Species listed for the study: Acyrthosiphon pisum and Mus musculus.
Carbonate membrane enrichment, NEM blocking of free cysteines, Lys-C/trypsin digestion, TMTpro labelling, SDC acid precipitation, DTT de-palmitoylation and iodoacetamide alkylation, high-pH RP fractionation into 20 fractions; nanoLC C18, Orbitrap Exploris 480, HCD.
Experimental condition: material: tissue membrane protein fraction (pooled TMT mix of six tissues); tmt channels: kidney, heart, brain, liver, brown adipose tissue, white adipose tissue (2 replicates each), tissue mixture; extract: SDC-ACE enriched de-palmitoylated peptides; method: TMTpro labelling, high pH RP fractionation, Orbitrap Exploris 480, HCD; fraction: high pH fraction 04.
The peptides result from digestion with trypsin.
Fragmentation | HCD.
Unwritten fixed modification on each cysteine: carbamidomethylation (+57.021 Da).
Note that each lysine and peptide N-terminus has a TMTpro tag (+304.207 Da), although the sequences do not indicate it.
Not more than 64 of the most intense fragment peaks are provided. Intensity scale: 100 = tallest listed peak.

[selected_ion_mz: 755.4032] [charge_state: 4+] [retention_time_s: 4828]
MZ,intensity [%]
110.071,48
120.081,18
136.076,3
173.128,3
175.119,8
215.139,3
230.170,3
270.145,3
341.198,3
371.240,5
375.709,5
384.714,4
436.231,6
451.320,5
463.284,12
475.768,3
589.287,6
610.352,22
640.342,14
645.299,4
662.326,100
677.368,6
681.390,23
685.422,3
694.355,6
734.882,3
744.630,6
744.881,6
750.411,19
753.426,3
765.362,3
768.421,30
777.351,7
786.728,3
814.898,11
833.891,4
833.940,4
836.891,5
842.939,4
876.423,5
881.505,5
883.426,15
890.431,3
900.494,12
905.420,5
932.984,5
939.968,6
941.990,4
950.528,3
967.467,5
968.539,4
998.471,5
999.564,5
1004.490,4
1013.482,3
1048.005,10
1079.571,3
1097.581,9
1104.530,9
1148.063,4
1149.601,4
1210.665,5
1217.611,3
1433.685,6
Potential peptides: {"LESLESADHTPTVPTHVFIPGDVPR": "good"}
PTMs: only the fixed ones
Elemental formula: C129[13C]7H213N33[15N]2O42
Calculated monoisotopic mass: 3017.5783 Da
Mass error: +1.8 ppm
Intensity explained: 25%
Bonds covered: 10 of 24
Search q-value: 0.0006
Protein's organism: Mus musculus
Neutral mass: 3017.584 Da
Identified fragments:
mz,ion
110.071,H immonium
120.081,F immonium
640.342,y_6
900.494,y_8
175.119,y_1
694.355,b_10^2
932.984,b_15-H2O^2
371.240,y_3
999.564,y_9
842.939,b_13^2
833.940,b_13-H2O^2
1149.601,b_8
941.990,b_15^2
753.426,y_7